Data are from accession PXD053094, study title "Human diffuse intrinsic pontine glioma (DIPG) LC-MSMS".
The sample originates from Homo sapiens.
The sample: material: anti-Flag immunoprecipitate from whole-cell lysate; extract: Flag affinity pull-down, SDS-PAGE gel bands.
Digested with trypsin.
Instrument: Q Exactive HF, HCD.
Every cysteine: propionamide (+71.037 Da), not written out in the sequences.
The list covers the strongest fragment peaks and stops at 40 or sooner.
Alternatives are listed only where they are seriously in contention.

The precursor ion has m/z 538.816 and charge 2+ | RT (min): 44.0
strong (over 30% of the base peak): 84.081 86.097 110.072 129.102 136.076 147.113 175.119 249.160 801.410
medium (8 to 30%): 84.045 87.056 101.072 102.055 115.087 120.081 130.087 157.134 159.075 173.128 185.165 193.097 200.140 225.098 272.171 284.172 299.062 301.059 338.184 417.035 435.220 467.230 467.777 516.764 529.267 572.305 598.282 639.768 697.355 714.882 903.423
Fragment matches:
- y1, 147.113
- y2, 284.172
- y8(2+), 467.777
- y1-H2O, 129.102
- y1-NH3, 130.087
- a2, 115.087
- internal-SHL, 338.184
- imm. K-NH3, 84.081
- imm. L/I, 86.097
- imm. H, 110.072
Peptide matches:
1) AASHLLSIHK | probable
Modifications: none; Formula: C48H81N15O13; Theoretical neutral mass: 1075.6138 Da; Explained intensity: 43%; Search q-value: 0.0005; From protein: Gem-associated protein 5 (GEMIN5, Q8TEQ6); Residues: 981-990; Protein's organism: Homo sapiens; Precursor neutral mass: 1075.617 Da; Order taken from the database: S3-I8